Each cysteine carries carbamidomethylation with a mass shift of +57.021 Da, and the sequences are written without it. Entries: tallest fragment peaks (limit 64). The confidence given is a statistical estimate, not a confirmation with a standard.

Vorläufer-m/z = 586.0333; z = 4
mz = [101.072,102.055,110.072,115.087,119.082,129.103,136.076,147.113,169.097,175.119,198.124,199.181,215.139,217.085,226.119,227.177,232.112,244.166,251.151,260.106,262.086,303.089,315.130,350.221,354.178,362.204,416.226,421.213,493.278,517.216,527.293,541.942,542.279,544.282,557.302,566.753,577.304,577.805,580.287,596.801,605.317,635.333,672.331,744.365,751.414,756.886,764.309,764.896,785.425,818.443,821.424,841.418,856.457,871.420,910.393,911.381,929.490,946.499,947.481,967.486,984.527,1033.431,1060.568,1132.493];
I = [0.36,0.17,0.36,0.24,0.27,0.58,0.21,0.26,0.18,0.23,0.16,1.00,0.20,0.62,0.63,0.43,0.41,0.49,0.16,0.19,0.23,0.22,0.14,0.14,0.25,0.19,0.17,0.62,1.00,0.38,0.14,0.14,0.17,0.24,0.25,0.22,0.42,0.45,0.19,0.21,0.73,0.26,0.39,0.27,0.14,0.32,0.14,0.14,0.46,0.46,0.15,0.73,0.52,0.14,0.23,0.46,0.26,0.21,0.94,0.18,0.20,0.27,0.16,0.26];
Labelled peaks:
* 101.07 = immonium Q
* 102.06 = immonium E
* 110.07 = immonium H
* 129.10 = y1-H2O
* 147.11 = y1
* 262.09 = b2
* 354.18 = internal PQQ
* 517.22 = b9 2+
* 557.30 = y5
* 566.75 = b10 2+
* 596.80 = y11-NH3 2+
* 605.32 = y11 2+
* 672.33 = y6
* 785.43 = y7
* 856.46 = y8
* 967.49 = y9-NH3
* 984.53 = y9
* 1033.43 = b9
* 1132.49 = b10
Suggested sequence: TCSKPSENEVPQQAIDSHSVK
Certainty: fairly high
Modified residues: only the fixed ones | Monoisotopic mass: 2340.1016 Da | Mass error: +1.1 ppm | Intensity explained: 30% | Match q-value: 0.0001 | From protein: Transforming acidic coiled-coil-containing protein 1 (TACC1, O75410) | Location: 113-133 | Order not fixed by the main ion series: T1-C2, S3-E9, P11-Q12, S17-V20

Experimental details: Species: Homo sapiens. Experimental condition: material: brain tissue; clinical group: idiopathic Parkinson's disease. The proteins had been digested by trypsin. Fragmentation: HCD; instrument: Q Exactive HF.